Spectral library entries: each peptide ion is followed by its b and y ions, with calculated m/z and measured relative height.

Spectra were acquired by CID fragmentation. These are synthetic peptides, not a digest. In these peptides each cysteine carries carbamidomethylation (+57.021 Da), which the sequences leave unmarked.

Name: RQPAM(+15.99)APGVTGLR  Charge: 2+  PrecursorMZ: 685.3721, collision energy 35
Peak: 285.167, Intensity: 500 b2
Peak: 288.203, Intensity: 77 y2
Peak: 345.224, Intensity: 346 y3
Peak: 385.730, Intensity: 115 y8^2
Peak: 413.205, Intensity: 77 b8^2
Peak: 446.272, Intensity: 192 y4
Peak: 453.257, Intensity: 230 b4
Peak: 462.740, Intensity: 269 b9^2
Peak: 494.766, Intensity: 77 y10^2
Peak: 513.263, Intensity: 77 b10^2
Peak: 541.774, Intensity: 269 b11^2
Peak: 543.292, Intensity: 230 y11^2
Peak: 545.341, Intensity: 115 y5
Peak: 598.316, Intensity: 538 b12^2
Peak: 600.292, Intensity: 384 b5
Peak: 602.362, Intensity: 115 y6
Peak: 607.322, Intensity: 500 y12^2
Peak: 671.329, Intensity: 692 b6
Peak: 699.415, Intensity: 768 y7
Peak: 768.382, Intensity: 77 b7
Peak: 770.452, Intensity: 500 y8
Peak: 825.404, Intensity: 154 b8
Peak: 917.487, Intensity: 115 y9
Peak: 924.472, Intensity: 768 b9
Peak: 988.524, Intensity: 77 y10
Peak: 1025.520, Intensity: 384 b10
Peak: 1082.541, Intensity: 346 b11
Peak: 1085.577, Intensity: 922 y11
Peak: 1195.625, Intensity: 999 b12
Peak: 1213.636, Intensity: 999 y12

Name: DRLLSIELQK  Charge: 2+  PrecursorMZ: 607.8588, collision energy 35
Peak: 272.135, Intensity: 30 b2
Peak: 275.171, Intensity: 60 y2
Peak: 385.219, Intensity: 20 b3
Peak: 388.255, Intensity: 200 y3
Peak: 414.235, Intensity: 20 b7^2
Peak: 470.777, Intensity: 20 b8^2
Peak: 498.303, Intensity: 100 b4
Peak: 517.298, Intensity: 80 y4
Peak: 550.345, Intensity: 999 y9^2
Peak: 585.336, Intensity: 60 b5
Peak: 630.382, Intensity: 40 y5
Peak: 698.420, Intensity: 170 b6
Peak: 717.414, Intensity: 100 y6
Peak: 827.462, Intensity: 609 b7
Peak: 830.498, Intensity: 50 y7
Peak: 940.546, Intensity: 390 b8
Peak: 943.582, Intensity: 80 y8
Peak: 1068.605, Intensity: 370 b9

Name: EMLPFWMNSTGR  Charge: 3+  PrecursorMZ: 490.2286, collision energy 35
Peak: 333.188, Intensity: 230 y3
Peak: 420.220, Intensity: 154 y4
Peak: 426.195, Intensity: 154 y7^2
Peak: 534.263, Intensity: 384 y5
Peak: 548.256, Intensity: 999 y9^2
Peak: 604.798, Intensity: 77 y10^2
Peak: 618.296, Intensity: 230 b5
Peak: 804.375, Intensity: 230 b6

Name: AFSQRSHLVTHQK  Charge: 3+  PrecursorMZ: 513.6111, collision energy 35
Peak: 219.113, Intensity: 61 b2
Peak: 257.143, Intensity: 45 y4^2
Peak: 275.171, Intensity: 76 y2
Peak: 306.145, Intensity: 30 b3
Peak: 363.219, Intensity: 61 y6^2
Peak: 407.701, Intensity: 303 b7^2
Peak: 412.230, Intensity: 45 y3
Peak: 431.748, Intensity: 45 y7^2
Peak: 434.203, Intensity: 30 b4
Peak: 464.243, Intensity: 333 b8^2
Peak: 475.264, Intensity: 136 y8^2
Peak: 513.778, Intensity: 15 b9^2
Peak: 553.315, Intensity: 45 y9^2
Peak: 564.301, Intensity: 45 b10^2
Peak: 590.305, Intensity: 30 b5
Peak: 612.346, Intensity: 333 y5
Peak: 617.344, Intensity: 91 y10^2
Peak: 632.831, Intensity: 227 b11^2
Peak: 660.860, Intensity: 999 y11^2
Peak: 677.337, Intensity: 30 b6
Peak: 696.860, Intensity: 469 b12^2
Peak: 725.430, Intensity: 197 y6
Peak: 734.394, Intensity: 61 y12^2
Peak: 814.395, Intensity: 76 b7
Peak: 927.480, Intensity: 15 b8
Peak: 1026.548, Intensity: 30 b9

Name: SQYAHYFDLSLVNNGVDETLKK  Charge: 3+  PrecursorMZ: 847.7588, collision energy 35
Peak: 245.173, Intensity: 10 y4^2
Peak: 275.208, Intensity: 30 y2
Peak: 294.132, Intensity: 10 b5^2
Peak: 379.161, Intensity: 90 b3
Peak: 388.292, Intensity: 30 y3
Peak: 445.253, Intensity: 50 y8^2
Peak: 449.198, Intensity: 10 b7^2
Peak: 450.198, Intensity: 50 b4
Peak: 489.340, Intensity: 110 y4
Peak: 502.275, Intensity: 70 y9^2
Peak: 506.712, Intensity: 60 b8^2
Peak: 559.296, Intensity: 220 y10^2
Peak: 563.254, Intensity: 110 b9^2
Peak: 587.257, Intensity: 160 b5
Peak: 606.770, Intensity: 170 b10^2
Peak: 608.830, Intensity: 220 y11^2
Peak: 618.382, Intensity: 370 y5
Peak: 663.312, Intensity: 90 b11^2
Peak: 665.372, Intensity: 140 y12^2
Peak: 708.888, Intensity: 80 y13^2
Peak: 712.846, Intensity: 80 b12^2
Peak: 733.409, Intensity: 380 y6
Peak: 750.321, Intensity: 210 b6
Peak: 765.430, Intensity: 440 y14^2
Peak: 769.867, Intensity: 80 b13^2
Peak: 822.944, Intensity: 110 y15^2
Peak: 826.889, Intensity: 270 b14^2
Peak: 832.477, Intensity: 180 y7
Peak: 855.400, Intensity: 40 b15^2
Peak: 889.499, Intensity: 480 y8
Peak: 896.478, Intensity: 300 y16^2
Peak: 897.389, Intensity: 150 b7
Peak: 904.934, Intensity: 40 b16^2
Peak: 962.447, Intensity: 110 b17^2
Peak: 978.010, Intensity: 609 y17^2
Peak: 1003.542, Intensity: 400 y9
Peak: 1012.416, Intensity: 340 b8
Peak: 1026.969, Intensity: 50 b18^2
Peak: 1046.539, Intensity: 879 y18^2
Peak: 1077.492, Intensity: 40 b19^2
Peak: 1082.058, Intensity: 639 y19^2
Peak: 1117.585, Intensity: 999 y10
Peak: 1125.500, Intensity: 340 b9
Peak: 1134.034, Intensity: 20 b20^2
Peak: 1163.589, Intensity: 849 y20^2
Peak: 1198.082, Intensity: 70 b21^2
Peak: 1212.532, Intensity: 330 b10
Peak: 1216.653, Intensity: 320 y11
Peak: 1227.619, Intensity: 50 y21^2
Peak: 1325.616, Intensity: 180 b11
Peak: 1329.737, Intensity: 60 y12
Peak: 1416.769, Intensity: 30 y13
Peak: 1424.684, Intensity: 210 b12
Peak: 1529.853, Intensity: 20 y14
Peak: 1538.727, Intensity: 50 b13
Peak: 1652.770, Intensity: 20 b14

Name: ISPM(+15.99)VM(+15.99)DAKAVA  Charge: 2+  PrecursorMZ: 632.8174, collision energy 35
Peak: 260.160, Intensity: 30 y3
Peak: 388.255, Intensity: 20 y4
Peak: 445.212, Intensity: 10 b4
Peak: 459.293, Intensity: 40 y5
Peak: 484.233, Intensity: 60 y9^2
Peak: 503.241, Intensity: 30 b9^2
Peak: 532.759, Intensity: 999 y10^2
Peak: 538.759, Intensity: 240 b10^2
Peak: 544.280, Intensity: 60 b5
Peak: 574.320, Intensity: 310 y6
Peak: 576.275, Intensity: 60 y11^2
Peak: 588.294, Intensity: 380 b11^2
Peak: 691.315, Intensity: 20 b6
Peak: 721.355, Intensity: 20 y7
Peak: 806.342, Intensity: 20 b7
Peak: 877.379, Intensity: 30 b8
Peak: 1005.474, Intensity: 80 b9
Peak: 1064.511, Intensity: 30 y10
Peak: 1076.511, Intensity: 40 b10

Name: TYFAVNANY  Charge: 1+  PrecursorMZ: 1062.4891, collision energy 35
Peak: 367.161, Intensity: 20 y3
Peak: 412.187, Intensity: 70 b3
Peak: 481.204, Intensity: 210 y4
Peak: 483.224, Intensity: 170 b4
Peak: 580.273, Intensity: 260 y5
Peak: 582.292, Intensity: 350 b5
Peak: 651.310, Intensity: 370 y6
Peak: 696.335, Intensity: 210 b6
Peak: 767.372, Intensity: 999 b7
Peak: 798.378, Intensity: 380 y7
Peak: 881.415, Intensity: 569 b8

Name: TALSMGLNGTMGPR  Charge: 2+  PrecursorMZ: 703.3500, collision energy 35
Peak: 272.172, Intensity: 70 y2
Peak: 286.176, Intensity: 60 b3
Peak: 329.193, Intensity: 340 y3
Peak: 373.208, Intensity: 160 b4
Peak: 460.234, Intensity: 200 y4
Peak: 504.249, Intensity: 110 b5
Peak: 517.250, Intensity: 50 y10^2
Peak: 561.281, Intensity: 310 y5
Peak: 617.308, Intensity: 549 y12^2
Peak: 618.303, Intensity: 509 y6
Peak: 652.826, Intensity: 20 y13^2
Peak: 674.354, Intensity: 220 b7
Peak: 732.346, Intensity: 649 y7
Peak: 788.397, Intensity: 140 b8
Peak: 845.430, Intensity: 270 y8
Peak: 902.451, Intensity: 999 y9
Peak: 946.466, Intensity: 80 b10
Peak: 1033.492, Intensity: 320 y10
Peak: 1077.507, Intensity: 190 b11
Peak: 1120.524, Intensity: 380 y11
Peak: 1134.528, Intensity: 70 b12
Peak: 1233.608, Intensity: 30 y12

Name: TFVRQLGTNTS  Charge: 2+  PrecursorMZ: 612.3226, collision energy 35
Peak: 207.098, Intensity: 20 y2
Peak: 249.123, Intensity: 50 b2
Peak: 321.140, Intensity: 50 y3
Peak: 348.192, Intensity: 20 b3
Peak: 373.221, Intensity: 20 b6^2
Peak: 422.188, Intensity: 40 y4
Peak: 452.256, Intensity: 30 b8^2
Peak: 479.210, Intensity: 170 y5
Peak: 488.265, Intensity: 50 y9^2
Peak: 504.293, Intensity: 60 b4
Peak: 509.277, Intensity: 70 b9^2
Peak: 559.801, Intensity: 999 b10^2
Peak: 561.799, Intensity: 20 y10^2
Peak: 592.294, Intensity: 60 y6
Peak: 632.352, Intensity: 60 b5
Peak: 720.352, Intensity: 40 y7
Peak: 745.436, Intensity: 420 b6
Peak: 802.457, Intensity: 140 b7
Peak: 876.453, Intensity: 80 y8
Peak: 903.505, Intensity: 160 b8
Peak: 975.522, Intensity: 90 y9
Peak: 1017.548, Intensity: 110 b9

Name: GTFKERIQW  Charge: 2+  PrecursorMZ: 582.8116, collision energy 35
Peak: 205.097, Intensity: 71 y1
Peak: 333.156, Intensity: 71 y2
Peak: 416.737, Intensity: 143 b7^2
Peak: 430.243, Intensity: 250 y6^2
Peak: 480.767, Intensity: 999 b8^2
Peak: 503.777, Intensity: 714 y7^2
Peak: 554.301, Intensity: 107 y8^2
Peak: 563.282, Intensity: 107 b5
Peak: 602.341, Intensity: 285 y4
Peak: 719.383, Intensity: 107 b6
Peak: 731.383, Intensity: 892 y5
Peak: 832.468, Intensity: 250 b7
Peak: 859.478, Intensity: 285 y6
Peak: 960.526, Intensity: 143 b8
Peak: 1006.547, Intensity: 71 y7

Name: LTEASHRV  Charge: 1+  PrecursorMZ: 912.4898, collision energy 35
Peak: 411.246, Intensity: 90 y3
Peak: 498.278, Intensity: 30 y4
Peak: 569.315, Intensity: 999 y5
Peak: 639.310, Intensity: 60 b6
Peak: 698.358, Intensity: 20 y6
Peak: 795.411, Intensity: 709 b7
Peak: 799.406, Intensity: 60 y7

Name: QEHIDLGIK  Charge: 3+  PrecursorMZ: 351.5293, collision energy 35
Peak: 147.113, Intensity: 200 y1
Peak: 260.197, Intensity: 200 y2
Peak: 273.168, Intensity: 200 y5^2
Peak: 312.143, Intensity: 100 b5^2
Peak: 317.218, Intensity: 999 y3
Peak: 329.710, Intensity: 400 y6^2
Peak: 368.685, Intensity: 599 b6^2
Peak: 395.167, Intensity: 100 b3
Peak: 398.240, Intensity: 100 y7^2
Peak: 430.302, Intensity: 400 y4
Peak: 453.738, Intensity: 200 b8^2
Peak: 462.761, Intensity: 100 y8^2
Peak: 545.329, Intensity: 200 y5